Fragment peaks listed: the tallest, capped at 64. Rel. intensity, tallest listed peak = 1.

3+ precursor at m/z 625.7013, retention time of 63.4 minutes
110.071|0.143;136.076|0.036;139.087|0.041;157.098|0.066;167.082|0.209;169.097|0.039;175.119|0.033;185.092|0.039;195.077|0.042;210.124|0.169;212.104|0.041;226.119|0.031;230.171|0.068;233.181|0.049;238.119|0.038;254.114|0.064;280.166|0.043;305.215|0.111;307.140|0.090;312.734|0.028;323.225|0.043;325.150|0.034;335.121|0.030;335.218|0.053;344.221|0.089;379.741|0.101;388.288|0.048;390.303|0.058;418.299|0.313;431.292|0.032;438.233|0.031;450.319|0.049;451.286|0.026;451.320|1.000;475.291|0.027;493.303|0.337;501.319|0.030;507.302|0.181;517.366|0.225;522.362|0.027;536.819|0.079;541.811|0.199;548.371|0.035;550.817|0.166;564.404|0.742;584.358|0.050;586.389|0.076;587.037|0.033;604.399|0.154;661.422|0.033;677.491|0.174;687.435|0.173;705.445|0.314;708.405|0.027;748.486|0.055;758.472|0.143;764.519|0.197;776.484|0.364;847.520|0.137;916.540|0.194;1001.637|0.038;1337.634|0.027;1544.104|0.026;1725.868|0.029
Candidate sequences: {"(tmtpro)-LVSTAAS(ph)PSLIK(tmtpro)": "99%"}
PTMs: a TMTpro tag on the N-terminus, phosphorylation on S7 and a TMTpro tag on K12; Formula: C69[13C]14H146N15[15N]4O26P; Calculated monoisotopic mass: 1874.0775 Da; Error: +2.4 ppm; Backbone bonds with an ion: 11 of 11; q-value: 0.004; Cleavage: one end was not made by the enzyme; Residues the ladder does not order: none
Peak annotations:
* 451.32 = y1
* 564.40 = y2
* 776.48 = b5
* 705.45 = b4
* 418.30 = b1
* 517.37 = b2
* 167.08 = PS-H2O internal
* 764.52 = y4
* 916.54 = b7-H3PO4
* 677.49 = y3
* 687.44 = b4-H2O
* 604.40 = b3
* 758.47 = b5-H2O
* 847.52 = b6
* 305.22 = intact tag
* 586.39 = b3-H2O
* 157.10 = PS-CO internal
* 390.30 = a1
* 748.49 = a5
* 185.09 = PS internal
* 1001.64 = y7-H3PO4
* 431.29 = y5++
* 501.32 = y7-H3PO4++

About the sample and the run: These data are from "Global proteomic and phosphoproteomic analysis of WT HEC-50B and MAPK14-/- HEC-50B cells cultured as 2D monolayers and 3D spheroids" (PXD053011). The sample is from Homo sapiens. Experimental condition: strain: HEC-50B; material: cells; time: 12 days culture; extract: phosphopeptides (Fe-NTA enrichment); mixed conditions: wild type and MAPK14 knockout, 2D monolayer and 3D spheroid; fraction: 4. Digestion enzyme: trypsin. Spectra were acquired by HCD fragmentation; the instrument was Orbitrap Exploris 480.